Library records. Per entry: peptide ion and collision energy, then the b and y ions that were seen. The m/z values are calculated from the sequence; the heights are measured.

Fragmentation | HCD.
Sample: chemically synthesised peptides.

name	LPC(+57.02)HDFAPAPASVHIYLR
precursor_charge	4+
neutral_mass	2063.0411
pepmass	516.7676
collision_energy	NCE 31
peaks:
[175.119] 3 = y1
[211.144] 3 = b2
[288.203] 1 = y2
[312.134] 5 = b5^2
[351.208] 7 = y5^2
[352.538] 8 = y9^3
[371.175] 1 = b3
[385.668] 8 = b6^2
[400.742] 1 = y6^2
[408.568] 16 = y11^3
[421.187] 5 = b7^2
[432.247] 1 = y12^3
[444.259] 6 = y7^2
[451.266] 7 = y3
[469.713] 3 = b8^2
[479.777] 6 = y8^2
[481.270] 2 = y13^3
[508.234] 2 = b4
[528.303] 100 = y9^2
[563.822] 16 = y10^2
[564.350] 13 = y4
[565.298] 2 = y15^3
[612.348] 22 = y11^2
[618.642] 3 = y16^3
[623.261] 7 = b5
[647.867] 3 = y12^2
[650.993] 8 = y17^3
[701.409] 14 = y5
[770.329] 5 = b6
[800.478] 3 = y6
[841.366] 12 = b7
[847.444] 1 = y15^2
[887.510] 7 = y7
[958.547] 4 = y8
[1009.456] 1 = b9
[1055.600] 9 = y9
[1126.637] 1 = y10

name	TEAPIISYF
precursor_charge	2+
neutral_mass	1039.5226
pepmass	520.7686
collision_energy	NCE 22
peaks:
[166.086] 100 = y1
[231.098] 8 = b2
[329.150] 34 = y2
[416.182] 17 = y3
[512.271] 21 = b5
[625.356] 28 = b6
[712.388] 36 = b7
[875.451] 29 = b8

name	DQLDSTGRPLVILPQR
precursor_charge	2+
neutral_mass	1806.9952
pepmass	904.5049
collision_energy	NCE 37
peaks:
[175.119] 58 = y1
[244.093] 47 = b2
[357.177] 13 = b3
[400.230] 24 = y3
[513.314] 15 = y4
[626.398] 14 = y5
[668.907] 100 = y12^2
[846.991] 95 = y15^2
[873.406] 11 = b8
[935.604] 77 = y8
[1182.611] 21 = b11
[1295.695] 13 = b12
[1408.779] 24 = b13

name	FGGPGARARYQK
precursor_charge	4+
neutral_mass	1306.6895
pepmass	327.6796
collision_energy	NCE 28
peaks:
[147.113] 4 = y1
[205.097] 3 = b2
[262.119] 1 = b3
[317.182] 1 = y8^3
[349.533] 100 = y9^3
[368.540] 43 = y10^3
[387.548] 21 = y11^3
[446.759] 3 = y7^2
[475.270] 58 = y8^2
[517.270] 6 = b10^2
[523.796] 73 = y9^2
[552.307] 6 = y10^2
[665.373] 1 = y5

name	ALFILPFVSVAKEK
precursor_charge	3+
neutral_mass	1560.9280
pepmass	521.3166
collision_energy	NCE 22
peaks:
[147.113] 1 = y1
[185.128] 19 = b2
[276.155] 1 = y2
[331.198] 1 = y6^2
[332.197] 7 = b3
[380.732] 1 = y7^2
[404.250] 1 = y3
[445.281] 3 = b4
[454.266] 1 = y8^2
[475.287] 1 = y4
[502.792] 29 = y9^2
[558.365] 2 = b5
[559.334] 29 = y10^2
[574.356] 1 = y5
[615.876] 26 = y11^2
[661.388] 4 = y6
[689.411] 100 = y12^2
[745.953] 2 = y13^2
[760.456] 2 = y7
[802.486] 1 = b7
[907.525] 1 = y8
[1004.578] 12 = y9
[1117.662] 2 = y10

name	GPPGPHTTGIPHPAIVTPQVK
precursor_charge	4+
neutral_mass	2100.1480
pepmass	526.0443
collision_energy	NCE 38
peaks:
[147.113] 50 = y1
[155.081] 49 = b2
[246.181] 26 = y2
[252.134] 5 = b3
[272.137] 13 = b6^2
[309.156] 22 = b4
[374.240] 5 = y3
[383.865] 7 = b12^3
[401.696] 13 = b9^2
[406.208] 16 = b5
[416.216] 5 = b13^3
[439.895] 9 = b14^3
[458.238] 18 = b10^2
[471.293] 100 = y4
[476.795] 26 = y9^2
[477.589] 13 = b15^3
[506.764] 5 = b11^2
[543.267] 13 = b6
[572.340] 36 = y5
[575.294] 16 = b12^2
[649.699] 4 = y19^3
[659.339] 14 = b14^2
[671.409] 33 = y6
[715.881] 19 = b15^2
[745.363] 7 = b8
[765.415] 14 = b16^2
[784.493] 33 = y7
[802.384] 16 = b9
[855.530] 30 = y8
[915.468] 47 = b10
[952.583] 44 = y9
[1149.580] 5 = b12
[1186.694] 7 = y11

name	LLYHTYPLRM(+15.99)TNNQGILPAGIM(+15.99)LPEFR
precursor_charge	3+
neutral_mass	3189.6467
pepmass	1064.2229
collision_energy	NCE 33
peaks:
[175.119] 16 = y1
[226.119] 6 = y3^2
[227.175] 24 = b2
[322.187] 29 = y2
[527.298] 20 = b4
[548.283] 33 = y4
[573.802] 39 = y10^2
[628.345] 29 = b5
[630.344] 11 = y11^2
[661.367] 13 = y5
[791.409] 18 = b6
[808.402] 20 = y6
[817.411] 5 = b13^2
[881.441] 13 = b14^2
[909.951] 34 = b15^2
[921.486] 7 = y7
[943.993] 6 = y17^2
[966.493] 16 = b16^2
[978.508] 22 = y8
[1023.035] 9 = b17^2
[1049.545] 15 = y9
[1146.598] 100 = y10
[1259.682] 27 = y11
[1429.787] 7 = y13
[1519.773] 6 = b12

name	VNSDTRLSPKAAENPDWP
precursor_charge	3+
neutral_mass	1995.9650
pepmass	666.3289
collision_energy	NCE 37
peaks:
[116.071] 100 = y1
[214.119] 16 = b2
[302.150] 10 = y2
[585.317] 13 = b11^2
[685.357] 8 = b13^2
[742.379] 16 = b14^2
[786.410] 9 = b7
[848.418] 17 = b16^2
[848.918] 14 = y15^2
[873.442] 31 = b8
[1098.590] 6 = b10
[1369.707] 7 = b13

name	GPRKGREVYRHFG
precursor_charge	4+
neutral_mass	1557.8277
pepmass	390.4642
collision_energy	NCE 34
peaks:
[223.108] 39 = y2
[326.704] 7 = b6^2
[391.225] 31 = b7^2
[400.563] 100 = b10^3
[440.759] 9 = b8^2
[446.250] 38 = b11^3
[501.276] 17 = y12^3
[522.291] 28 = b9^2
[600.341] 85 = b10^2
[679.331] 7 = y5

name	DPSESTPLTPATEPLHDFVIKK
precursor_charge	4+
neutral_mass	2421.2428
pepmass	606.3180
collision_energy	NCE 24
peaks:
[147.113] 2 = y1
[213.087] 3 = b2
[275.208] 2 = y2
[300.119] 2 = b3
[388.292] 1 = y3
[429.162] 3 = b4
[442.919] 1 = y11^3
[443.761] 1 = y7^2
[487.360] 1 = y4
[498.949] 100 = y13^3
[516.194] 1 = b5
[532.631] 12 = y14^3
[548.829] 3 = y9^2
[602.677] 2 = y16^3
[613.351] 1 = y10^2
[617.241] 11 = b6
[634.429] 1 = y5
[663.874] 8 = y11^2
[665.370] 1 = y18^3
[699.393] 6 = y12^2
[714.294] 4 = b7
[747.919] 87 = y13^2
[798.443] 9 = y14^2
[827.378] 17 = b8
[854.985] 1 = y15^2
[886.515] 1 = y7
[903.512] 1 = y16^2
[928.426] 8 = b9
[1096.651] 2 = y9

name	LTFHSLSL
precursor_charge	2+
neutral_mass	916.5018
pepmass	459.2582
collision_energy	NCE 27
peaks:
[110.071] 18 = imm H
[132.102] 89 = y1
[215.139] 37 = b2
[219.134] 100 = y2
[393.711] 11 = b7^2
[499.266] 16 = b4
[556.309] 18 = y5
[586.298] 53 = b5
[699.382] 32 = b6
[703.377] 49 = y6
[786.414] 61 = b7
[804.425] 57 = y7

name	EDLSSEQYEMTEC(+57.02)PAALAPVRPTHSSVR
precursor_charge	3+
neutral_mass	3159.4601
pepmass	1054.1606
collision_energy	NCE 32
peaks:
[175.119] 12 = y1
[245.077] 24 = b2
[358.161] 9 = b3
[568.320] 22 = y10^2
[603.839] 17 = y11^2
[779.944] 41 = y15^2
[789.326] 6 = b7
[859.960] 50 = y16^2
[924.481] 30 = y17^2
[975.005] 65 = y18^2
[1040.525] 73 = y19^2
[1105.046] 100 = y20^2
[1186.578] 96 = y21^2
[1250.607] 55 = y22^2
[1315.129] 19 = y23^2
[1358.645] 28 = y24^2
[1402.161] 24 = y25^2
[1458.703] 6 = y26^2

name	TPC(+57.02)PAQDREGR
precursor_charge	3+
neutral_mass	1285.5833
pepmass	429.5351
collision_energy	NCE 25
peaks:
[175.119] 1 = y1
[181.095] 1 = y3^2
[199.108] 7 = b2
[232.140] 3 = y2
[259.146] 2 = y4^2
[316.659] 1 = y5^2
[359.138] 3 = b3
[361.183] 1 = y3
[380.688] 1 = y6^2
[416.207] 7 = y7^2
[464.733] 100 = y8^2
[517.284] 1 = y4
[527.228] 1 = b5
[528.232] 1 = b9^2
[544.749] 70 = y9^2
[593.275] 25 = y10^2

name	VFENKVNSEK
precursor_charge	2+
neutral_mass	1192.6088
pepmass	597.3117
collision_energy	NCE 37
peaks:
[147.113] 100 = y1
[247.144] 58 = b2
[477.230] 83 = y4
[547.777] 98 = y9^2
[576.299] 53 = y5
[818.437] 73 = y7
[947.479] 80 = y8
[1094.548] 41 = y9